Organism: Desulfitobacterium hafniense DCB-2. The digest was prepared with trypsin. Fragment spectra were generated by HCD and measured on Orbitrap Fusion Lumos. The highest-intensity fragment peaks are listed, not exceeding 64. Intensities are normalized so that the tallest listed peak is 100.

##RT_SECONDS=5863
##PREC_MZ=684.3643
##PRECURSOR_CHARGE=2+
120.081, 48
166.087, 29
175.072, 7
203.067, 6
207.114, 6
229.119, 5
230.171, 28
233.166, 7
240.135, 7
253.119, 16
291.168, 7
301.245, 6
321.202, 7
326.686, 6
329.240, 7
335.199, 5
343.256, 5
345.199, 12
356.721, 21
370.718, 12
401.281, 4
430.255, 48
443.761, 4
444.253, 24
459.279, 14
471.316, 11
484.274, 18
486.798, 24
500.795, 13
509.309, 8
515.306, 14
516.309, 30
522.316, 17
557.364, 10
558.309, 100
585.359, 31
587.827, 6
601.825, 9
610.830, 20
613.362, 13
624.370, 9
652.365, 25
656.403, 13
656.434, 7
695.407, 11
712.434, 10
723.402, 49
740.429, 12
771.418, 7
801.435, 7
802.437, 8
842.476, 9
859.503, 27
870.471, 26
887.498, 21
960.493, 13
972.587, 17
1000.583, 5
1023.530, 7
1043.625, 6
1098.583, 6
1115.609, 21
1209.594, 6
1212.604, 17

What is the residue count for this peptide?
10 residues in total.

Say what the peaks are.
y1 +F 166.087, y2 +S 253.119, y9 1023.530, b1 +(tmt)-D 345.199, b5 740.429, b5^2 370.718, b6 +F 887.498, b6^2 444.253, b7 +L 1000.583, b7^2 500.795, b8 +D 1115.609, b8^2 558.309, b9^2 +S 601.825, b2-NH3 484.274, b4-NH3 652.365, b5-NH3 723.402, b6-NH3 870.471, b8-NH3 1098.583, a5 712.434, a6 859.503, a7 972.587, internal DS-CO 175.072, internal DS 203.067, internal LD 229.119, internal PAA 240.135, immonium F 120.081, intact tag 230.171

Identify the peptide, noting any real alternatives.
(tmt)-DRPAAFLDSF
Certainty: 99%